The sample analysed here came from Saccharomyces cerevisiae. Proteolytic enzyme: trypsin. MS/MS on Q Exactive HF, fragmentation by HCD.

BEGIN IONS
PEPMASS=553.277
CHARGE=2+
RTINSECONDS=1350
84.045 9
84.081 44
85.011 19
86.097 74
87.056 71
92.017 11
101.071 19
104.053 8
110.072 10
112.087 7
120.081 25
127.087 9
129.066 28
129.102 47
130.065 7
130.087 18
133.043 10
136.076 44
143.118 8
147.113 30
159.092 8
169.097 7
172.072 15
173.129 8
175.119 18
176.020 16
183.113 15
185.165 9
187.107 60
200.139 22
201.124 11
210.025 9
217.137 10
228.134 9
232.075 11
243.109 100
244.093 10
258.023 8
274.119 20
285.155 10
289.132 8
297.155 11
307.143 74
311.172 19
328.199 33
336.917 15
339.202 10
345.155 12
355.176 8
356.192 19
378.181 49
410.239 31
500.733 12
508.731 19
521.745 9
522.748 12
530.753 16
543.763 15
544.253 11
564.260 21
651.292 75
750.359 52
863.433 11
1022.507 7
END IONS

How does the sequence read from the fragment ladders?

Precursor at m/z 553.277 and 2+, hence neutral mass 1104.539 Da.

y-ion series, C-terminus onward, starting at 19.018 (water plus a proton):
y1 147.113: +128.095 = K
y2 307.143: +160.030 = C(+57.02)
y3 378.181: +71.038 = A
y4 564.260: +186.079 = W
y5 651.292: +87.032 = S
y6 750.359: +99.067 = V
Gap between the last y ion and the whole peptide (MH+): 355.19 = an unread stretch

b series, read from the N-terminus, beginning at a proton (1.007):
b? 129.066: +128.059 = a gap that fits Q, or A + G (order open)
b? 243.109: +114.043 = N
b? 356.192: +113.083 = L/I

That gives (128.059 Da)NLVSWAC[Carbamidomethyl]K; these steps do not settle the rest. I and L are not distinguished.

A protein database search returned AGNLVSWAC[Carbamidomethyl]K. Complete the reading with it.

128.059 Da is AG, whose residues add up to 128.059.
Total: 1104.539 Da calculated, 1104.539 Da from the precursor.

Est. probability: 99%
Fragment matches: b3 at 243.109; y5 at 651.292; y2 at 307.143; imm. L/I at 86.097; imm. N at 87.056; int(VS) at 187.107; y6 at 750.359; y3 at 378.181; y1-H2O at 129.102; imm. K-NH3 at 84.081; a4 at 328.199; y1 at 147.113; b2 at 129.066; int(NL-CO) at 200.139; y4 at 564.260; int(SW) at 274.119; a2 at 101.071; b4 at 356.192; y1-NH3 at 130.087; int(GN) at 172.072; int(SWA) at 345.155; int(AC[Carbamidomethyl]) at 232.075; imm. C(cam) at 133.043; int(GNL) at 285.155; int(NL) at 228.134; imm. W at 159.092; y2-H2O at 289.132; int(VS-H2O) at 169.097